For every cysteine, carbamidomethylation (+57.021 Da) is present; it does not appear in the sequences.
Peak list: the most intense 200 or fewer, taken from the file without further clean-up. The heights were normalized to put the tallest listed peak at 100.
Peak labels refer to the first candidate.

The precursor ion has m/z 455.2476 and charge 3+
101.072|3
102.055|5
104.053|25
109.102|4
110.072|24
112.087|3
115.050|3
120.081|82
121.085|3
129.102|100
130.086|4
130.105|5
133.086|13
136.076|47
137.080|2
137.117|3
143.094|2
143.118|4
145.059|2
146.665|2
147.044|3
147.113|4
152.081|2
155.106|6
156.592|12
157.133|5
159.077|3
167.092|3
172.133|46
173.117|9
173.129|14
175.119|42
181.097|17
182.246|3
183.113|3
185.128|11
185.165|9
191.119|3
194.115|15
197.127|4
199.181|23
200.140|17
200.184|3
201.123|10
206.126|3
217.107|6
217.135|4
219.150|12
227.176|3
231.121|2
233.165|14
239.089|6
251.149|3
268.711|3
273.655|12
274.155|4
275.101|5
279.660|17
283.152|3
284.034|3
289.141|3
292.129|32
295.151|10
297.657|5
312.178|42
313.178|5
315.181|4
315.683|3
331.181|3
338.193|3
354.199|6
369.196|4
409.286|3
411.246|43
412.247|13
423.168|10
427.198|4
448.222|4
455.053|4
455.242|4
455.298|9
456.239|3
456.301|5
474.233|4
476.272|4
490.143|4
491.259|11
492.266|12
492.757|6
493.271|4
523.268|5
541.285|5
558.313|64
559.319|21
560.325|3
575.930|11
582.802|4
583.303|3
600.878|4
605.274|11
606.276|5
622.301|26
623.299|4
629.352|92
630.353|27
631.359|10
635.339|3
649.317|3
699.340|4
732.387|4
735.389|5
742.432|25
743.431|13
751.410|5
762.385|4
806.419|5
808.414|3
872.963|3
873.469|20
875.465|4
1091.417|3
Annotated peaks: [(175.119, "y1+"), (312.178, "y2+"), (156.592, "y2++"), (411.246, "y3+"), (206.126, "y3++"), (558.313, "y4+"), (279.660, "y4++"), (629.352, "y5+"), (315.181, "y5++"), (742.432, "y6+"), (873.469, "y7+"), (582.802, "y9++"), (200.140, "b2+"), (491.259, "b4+"), (622.301, "b5+"), (735.389, "b6+"), (806.419, "b7+"), (295.151, "y2-NH3+"), (541.285, "y4-NH3+"), (492.757, "y8-NH3++"), (183.113, "b2-NH3+"), (474.233, "b4-NH3+"), (605.274, "b5-NH3+"), (157.133, "LA-CO internal"), (185.128, "LA internal"), (292.129, "YQ internal"), (423.168, "YQM internal"), (455.242, "AFVH internal"), (101.072, "imm. Q"), (104.053, "imm. M"), (110.072, "imm. H"), (112.087, "imm. R-NH3"), (120.081, "imm. F"), (136.076, "imm. Y"), (121.085, "imm. F M+1"), (137.080, "imm. Y M+1"), (315.683, "y5++ M+1"), (412.247, "y3+ M+1"), (559.319, "y4+ M+1"), (560.325, "y4+ M+2"), (583.303, "y9++ M+1"), (606.276, "b5-NH3+ M+1"), (623.299, "b5+ M+1"), (630.353, "y5+ M+1"), (631.359, "y5+ M+2"), (743.431, "y6+ M+1")]
Best hit: AKYQMLAFVHR
Certainty: 0.98
Alternative assignments: none in contention
PTMs: none; Formula: C63H98N18O14S; Precursor mass error: -1.5 ppm; Species: Homo sapiens; Measured neutral mass: 1362.721 Da; Order not fixed by the main ion series: A1-K2, Y3-Q4

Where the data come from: The sample under study is from Homo sapiens. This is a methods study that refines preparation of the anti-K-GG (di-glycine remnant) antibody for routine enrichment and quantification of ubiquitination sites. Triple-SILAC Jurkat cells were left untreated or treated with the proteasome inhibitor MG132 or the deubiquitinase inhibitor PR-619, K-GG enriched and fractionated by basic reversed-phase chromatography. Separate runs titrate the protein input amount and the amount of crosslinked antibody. Peptides were generated by digestion with trypsin. Tandem mass spectra were obtained by HCD.